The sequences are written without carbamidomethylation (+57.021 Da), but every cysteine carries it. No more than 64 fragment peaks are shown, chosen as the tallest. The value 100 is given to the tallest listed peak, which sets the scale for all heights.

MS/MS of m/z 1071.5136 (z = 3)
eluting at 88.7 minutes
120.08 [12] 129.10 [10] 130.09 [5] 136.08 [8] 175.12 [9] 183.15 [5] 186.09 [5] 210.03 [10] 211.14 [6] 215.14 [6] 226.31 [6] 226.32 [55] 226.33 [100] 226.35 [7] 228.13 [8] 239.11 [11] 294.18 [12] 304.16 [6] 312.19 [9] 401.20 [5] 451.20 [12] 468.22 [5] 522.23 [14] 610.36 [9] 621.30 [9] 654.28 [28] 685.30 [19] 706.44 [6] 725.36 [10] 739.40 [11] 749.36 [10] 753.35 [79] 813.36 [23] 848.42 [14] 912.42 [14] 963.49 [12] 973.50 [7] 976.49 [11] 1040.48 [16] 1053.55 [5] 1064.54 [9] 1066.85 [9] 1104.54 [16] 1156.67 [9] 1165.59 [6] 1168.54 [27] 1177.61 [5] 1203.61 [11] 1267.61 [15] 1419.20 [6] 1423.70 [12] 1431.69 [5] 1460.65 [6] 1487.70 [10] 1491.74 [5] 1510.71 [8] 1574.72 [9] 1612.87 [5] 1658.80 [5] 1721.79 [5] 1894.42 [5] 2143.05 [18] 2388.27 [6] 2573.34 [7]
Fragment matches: 175.12 y1+; 304.16 y2+; 451.20 y3+; 522.23 y4+; 685.30 y5+; 813.36 y6+; 912.42 y7+; 1040.48 y8+; 1168.54 y9+; 1267.61 y10+; 1487.70 y12+; 1574.72 y13+; 1721.79 y14+; 239.11 b2+; 468.22 b4+; 654.28 b6+; 753.35 b7+; 963.49 b9+; 1064.54 b10+; 1177.61 b11+; 1491.74 b14+; 621.30 y5-CH4SO+; 749.36 y6-CH4SO+; 848.42 y7-CH4SO+; 976.49 y8-CH4SO+; 1104.54 y9-CH4SO+; 1203.61 y10-CH4SO+; 1423.70 y12-CH4SO+; 1510.71 b27-H2O++; 725.36 a7+; 183.15 internal PL-CO; 186.09 internal GQ; 211.14 internal PL; 215.14 internal LT; 228.13 internal VQ; 294.18 internal PLT-H2O; 312.19 internal PLT; 610.36 internal PLTLGQ; 120.08 immonium F; 136.08 immonium Y
Top hit: THTQDAVPLTLGQEFSGYVQQVQYAM(ox)ER (almost certain)
Chemical formula: C140H214N38O47S | Mass error: -1.7 ppm | Intensity explained: 62% | Backbone bonds with an ion: 20 of 27 | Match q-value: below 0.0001 | From protein: Fumarate hydratase, mitochondrial (Fh, P14408) | Order taken from the database: T1-H2, T3-Q4, D5-A6, P8-L9, G12-E14, G17-Y18

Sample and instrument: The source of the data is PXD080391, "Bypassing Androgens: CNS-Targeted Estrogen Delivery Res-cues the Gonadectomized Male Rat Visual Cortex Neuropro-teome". Species: Rattus norvegicus. The sample: strain: Brown Norway; material: visual cortex. The enzyme used for digestion was trypsin. Data were collected on Orbitrap Exploris 480.